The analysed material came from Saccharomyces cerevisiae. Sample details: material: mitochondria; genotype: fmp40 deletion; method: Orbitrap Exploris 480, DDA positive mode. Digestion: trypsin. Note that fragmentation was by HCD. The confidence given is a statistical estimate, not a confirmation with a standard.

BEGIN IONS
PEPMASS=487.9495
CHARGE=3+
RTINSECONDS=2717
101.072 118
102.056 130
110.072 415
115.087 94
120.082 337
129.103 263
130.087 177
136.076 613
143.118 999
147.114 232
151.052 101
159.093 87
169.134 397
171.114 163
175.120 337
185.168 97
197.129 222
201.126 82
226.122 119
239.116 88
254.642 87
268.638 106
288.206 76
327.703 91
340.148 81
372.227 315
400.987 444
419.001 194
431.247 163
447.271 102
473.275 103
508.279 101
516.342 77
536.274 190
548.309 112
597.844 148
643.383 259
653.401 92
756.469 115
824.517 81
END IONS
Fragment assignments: 147.114 is y1 +K, 372.227 is y3 +PQ, 473.275 is y4 +T, 643.383 is y6 +GL, 756.469 is y7 +I, 447.271 is y8^2+ +H, 548.309 is y10^2+ +MA, 597.844 is y11^2+ +V, 431.247 is y12^3+ +P, 171.114 is b2 +GI, 129.103 is y1-18, 130.087 is y1-17, 143.118 is a2, 340.148 is internal MAH, 536.274 is internal PVMAH, 101.072 is imm(Q), 110.072 is imm(H)
Plausible peptides:
#1 GIPVMAHIGLTPQK	0.99
Calculated mass: 1460.8174 Da
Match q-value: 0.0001
Protein's organism: Saccharomyces cerevisiae
Neutral mass: 1460.827 Da
Order taken from the database: G1-I2, M5-A6, G9-L10, P12-Q13